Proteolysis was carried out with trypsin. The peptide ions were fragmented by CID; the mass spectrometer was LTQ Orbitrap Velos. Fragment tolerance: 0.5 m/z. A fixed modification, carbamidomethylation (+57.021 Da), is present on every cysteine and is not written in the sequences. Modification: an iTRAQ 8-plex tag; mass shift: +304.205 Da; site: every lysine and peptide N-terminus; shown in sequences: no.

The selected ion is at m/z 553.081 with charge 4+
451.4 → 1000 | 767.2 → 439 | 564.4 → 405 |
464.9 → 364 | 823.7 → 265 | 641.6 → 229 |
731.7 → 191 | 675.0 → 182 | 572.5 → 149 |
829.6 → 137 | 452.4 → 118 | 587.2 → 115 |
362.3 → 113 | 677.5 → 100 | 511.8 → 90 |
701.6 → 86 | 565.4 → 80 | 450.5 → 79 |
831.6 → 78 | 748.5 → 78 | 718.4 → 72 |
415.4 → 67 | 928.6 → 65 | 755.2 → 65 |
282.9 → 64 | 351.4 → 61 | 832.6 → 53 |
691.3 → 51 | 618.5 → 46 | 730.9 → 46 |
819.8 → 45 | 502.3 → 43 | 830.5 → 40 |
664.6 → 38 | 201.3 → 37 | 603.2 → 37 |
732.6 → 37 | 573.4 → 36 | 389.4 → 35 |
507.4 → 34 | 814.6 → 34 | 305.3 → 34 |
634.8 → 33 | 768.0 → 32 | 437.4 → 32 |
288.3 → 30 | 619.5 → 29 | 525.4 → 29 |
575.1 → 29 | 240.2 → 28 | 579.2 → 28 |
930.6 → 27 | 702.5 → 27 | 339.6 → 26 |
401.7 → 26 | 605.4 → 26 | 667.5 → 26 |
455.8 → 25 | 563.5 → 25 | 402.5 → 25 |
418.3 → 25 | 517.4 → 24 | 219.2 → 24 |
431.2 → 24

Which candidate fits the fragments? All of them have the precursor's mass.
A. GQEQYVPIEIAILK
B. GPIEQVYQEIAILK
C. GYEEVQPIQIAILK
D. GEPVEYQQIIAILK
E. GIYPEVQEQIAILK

Answer: B
Matched b and y ions per candidate: 10 for A, 16 for B, 10 for C, 8 for D and 8 for E.

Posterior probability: 99%
Assignments: 362.3 = b1; 451.4 = y1; 452.4 = y1+i; 464.9 = b6²⁺; 564.4 = y2; 565.4 = y2+i; 572.5 = b3; 573.4 = b3+i; 641.6 = y8²⁺; 675.0 = b9²⁺; 677.5 = y3; 701.6 = b4; 702.5 = b4+i; 731.7 = b10²⁺; 748.5 = y4; 755.2 = y10²⁺; 767.2 = b11²⁺; 823.7 = b12²⁺; 829.6 = b5; 830.5 = b5+i; 928.6 = b6